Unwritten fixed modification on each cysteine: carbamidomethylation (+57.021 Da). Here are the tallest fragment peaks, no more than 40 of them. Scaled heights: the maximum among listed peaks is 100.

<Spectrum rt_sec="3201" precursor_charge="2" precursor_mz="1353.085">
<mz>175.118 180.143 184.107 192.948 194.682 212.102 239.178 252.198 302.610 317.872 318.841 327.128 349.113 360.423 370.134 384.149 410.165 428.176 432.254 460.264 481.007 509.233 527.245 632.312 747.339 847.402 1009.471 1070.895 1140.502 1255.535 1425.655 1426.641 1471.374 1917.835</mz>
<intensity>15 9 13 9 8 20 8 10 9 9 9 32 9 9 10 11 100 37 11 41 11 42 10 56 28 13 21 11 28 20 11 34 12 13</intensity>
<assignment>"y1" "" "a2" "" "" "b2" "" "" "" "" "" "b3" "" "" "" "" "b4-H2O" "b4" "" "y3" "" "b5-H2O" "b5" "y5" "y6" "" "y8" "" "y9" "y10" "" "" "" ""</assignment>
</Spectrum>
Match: (+26)-NADTVFDFDTQGIDMYVDGDWVR
Estimated confidence: 90%
Mods: an acetaldehyde adduct on the N-terminus | Cleavages seen: 11 of 22 | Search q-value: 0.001 | Protein's organism: Flavobacterium johnsoniae | Observed mass: 2704.155 Da

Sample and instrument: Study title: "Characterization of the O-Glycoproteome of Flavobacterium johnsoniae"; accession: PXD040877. Derived from Flavobacterium johnsoniae UW101. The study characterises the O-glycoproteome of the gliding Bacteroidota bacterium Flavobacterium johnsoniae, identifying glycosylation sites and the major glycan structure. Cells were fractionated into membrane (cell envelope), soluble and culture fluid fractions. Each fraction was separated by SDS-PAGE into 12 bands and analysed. Conditions of this sample: strain: UW101; material: soluble fraction; extract: SDS-PAGE gel bands, trypsin digest. The peptides come from proteins digested with trypsin. Measured on Orbitrap Fusion Lumos.